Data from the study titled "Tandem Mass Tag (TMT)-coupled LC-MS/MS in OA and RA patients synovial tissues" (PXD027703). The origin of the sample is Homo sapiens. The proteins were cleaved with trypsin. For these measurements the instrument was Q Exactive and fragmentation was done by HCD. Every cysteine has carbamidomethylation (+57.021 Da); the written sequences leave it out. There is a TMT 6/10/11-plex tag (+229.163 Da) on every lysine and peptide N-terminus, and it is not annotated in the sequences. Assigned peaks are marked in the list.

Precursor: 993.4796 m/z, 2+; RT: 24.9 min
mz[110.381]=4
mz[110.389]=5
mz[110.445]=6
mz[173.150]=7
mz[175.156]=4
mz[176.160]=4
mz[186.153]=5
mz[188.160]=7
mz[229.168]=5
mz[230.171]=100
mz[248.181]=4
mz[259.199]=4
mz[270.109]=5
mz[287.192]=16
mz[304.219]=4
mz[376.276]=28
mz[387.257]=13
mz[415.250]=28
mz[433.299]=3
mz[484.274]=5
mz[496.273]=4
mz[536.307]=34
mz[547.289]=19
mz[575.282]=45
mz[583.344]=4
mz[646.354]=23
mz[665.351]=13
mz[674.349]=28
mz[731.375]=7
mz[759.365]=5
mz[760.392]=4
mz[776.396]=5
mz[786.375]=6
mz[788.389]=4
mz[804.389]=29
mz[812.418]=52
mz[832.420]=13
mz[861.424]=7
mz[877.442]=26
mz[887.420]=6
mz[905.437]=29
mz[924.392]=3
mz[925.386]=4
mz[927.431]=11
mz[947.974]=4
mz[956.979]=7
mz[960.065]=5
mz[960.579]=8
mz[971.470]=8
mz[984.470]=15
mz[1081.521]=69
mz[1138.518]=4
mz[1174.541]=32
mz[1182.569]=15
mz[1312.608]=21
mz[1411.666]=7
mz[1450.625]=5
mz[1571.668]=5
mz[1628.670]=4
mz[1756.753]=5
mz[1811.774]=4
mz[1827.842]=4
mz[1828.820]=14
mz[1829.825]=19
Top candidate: unknown
Observed mass: 1984.945 Da